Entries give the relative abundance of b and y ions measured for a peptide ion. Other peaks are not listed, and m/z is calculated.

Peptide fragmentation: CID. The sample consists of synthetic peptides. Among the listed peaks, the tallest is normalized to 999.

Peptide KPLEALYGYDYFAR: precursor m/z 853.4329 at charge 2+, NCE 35
    339.239/50 b3
    393.224/50 y3
    468.282/60 b4
    539.319/130 b5
    556.288/769 y4
    652.403/310 b6
    671.315/130 y5
    789.385/280 y13^2
    815.466/390 b7
    834.378/170 y6
    872.488/60 b8
    891.400/939 y7
    1035.551/70 b9
    1054.463/999 y8
    1150.578/390 b10
    1167.547/450 y9
    1238.584/460 y10
    1313.641/30 b11
    1367.627/569 y11
    1460.710/20 b12
    1480.711/230 y12
    1531.747/40 b13
    1577.763/190 y13

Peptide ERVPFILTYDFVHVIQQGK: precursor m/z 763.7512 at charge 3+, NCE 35
    286.151/20 b2
    315.174/60 b5^2
    332.193/70 y3
    336.706/10 y6^2
    385.219/30 b3
    405.235/290 y7^2
    428.258/30 b7^2
    454.769/60 y8^2
    460.251/80 y4
    478.782/50 b8^2
    528.303/90 y9^2
    573.336/360 y5
    585.817/40 y10^2
    617.827/60 b10^2
    629.341/90 b5
    667.349/60 y11^2
    672.404/330 y6
    691.361/50 b11^2
    717.872/100 y12^2
    740.895/40 b12^2
    742.425/230 b6
    774.414/20 y13^2
    809.425/20 b13^2
    809.463/999 y7
    830.956/10 y14^2
    855.509/200 b7
    858.959/480 b14^2
    908.531/150 y8
    915.501/310 b15^2
    953.017/80 y16^2
    956.556/90 b8
    979.530/260 b16^2
    1002.551/90 y17^2
    1043.560/180 b17^2
    1055.600/80 y9
    1072.070/140 b18^2
    1119.620/40 b9
    1170.627/100 y10
    1234.647/220 b10
    1333.690/50 y11
    1381.715/80 b11
    1434.738/40 y12
    1480.783/150 b12

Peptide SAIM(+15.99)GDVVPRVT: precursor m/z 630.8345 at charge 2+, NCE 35
    272.160/14 b3
    375.235/43 y3
    419.196/72 b4
    472.288/999 y4
    476.217/29 b5
    495.258/101 y9^2
    521.771/43 b10^2
    551.800/246 y10^2
    571.356/666 y5
    587.318/43 y11^2
    591.244/87 b6
    670.425/72 y6
    690.313/188 b7
    785.452/29 y7
    789.381/695 b8
    842.473/130 y8
    886.434/43 b9
    989.508/72 y9
    1042.535/14 b10

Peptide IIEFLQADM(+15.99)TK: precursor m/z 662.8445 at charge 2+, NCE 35
    227.175/210 b2
    248.160/60 y2
    356.218/180 b3
    395.196/160 y3
    411.705/10 y7^2
    485.239/40 y8^2
    503.286/340 b4
    510.223/450 y4
    549.760/180 y9^2
    581.260/589 y5
    606.302/60 y10^2
    616.370/430 b5
    709.319/799 y6
    744.429/300 b6
    815.466/330 b7
    822.403/440 y7
    930.493/130 b8
    969.471/559 y8
    1077.529/180 b9
    1098.514/999 y9
    1178.576/110 b10
    1211.598/30 y10

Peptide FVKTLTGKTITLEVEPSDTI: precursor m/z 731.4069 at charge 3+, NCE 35
    233.150/55 y2
    348.177/19 y3
    374.224/37 b7^2
    435.209/19 y4
    438.271/19 b8^2
    532.261/518 y5
    545.337/111 b10^2
    589.371/74 b5
    595.861/130 b11^2
    652.403/462 b12^2
    661.304/240 y6
    690.419/111 b6
    716.924/314 b13^2
    723.390/333 y13^2
    751.901/37 y14^2
    760.372/55 y7
    766.458/666 b14^2
    802.425/37 y15^2
    830.980/999 b15^2
    858.967/37 y16^2
    875.535/55 b8
    879.506/111 b16^2
    889.415/130 y8
    909.491/19 y17^2
    923.022/92 b17^2
    973.538/74 y18^2
    976.583/55 b9
    980.536/759 b18^2
    1002.499/37 y9
    1023.072/130 y19^2
    1031.059/592 b19^2
    1089.667/55 b10
    1103.547/74 y10

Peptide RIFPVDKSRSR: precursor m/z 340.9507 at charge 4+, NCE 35
    175.119/10 y1
    211.798/30 y5^3
    250.140/20 y6^3
    253.146/30 y4^2
    257.660/150 b4^2
    262.151/10 y2
    270.192/260 b2
    315.514/519 y8^3
    317.193/220 y5^2
    364.708/30 b6^2
    374.707/999 y6^2
    417.261/559 b3
    418.252/140 y3
    424.241/410 y7^2
    472.767/500 y8^2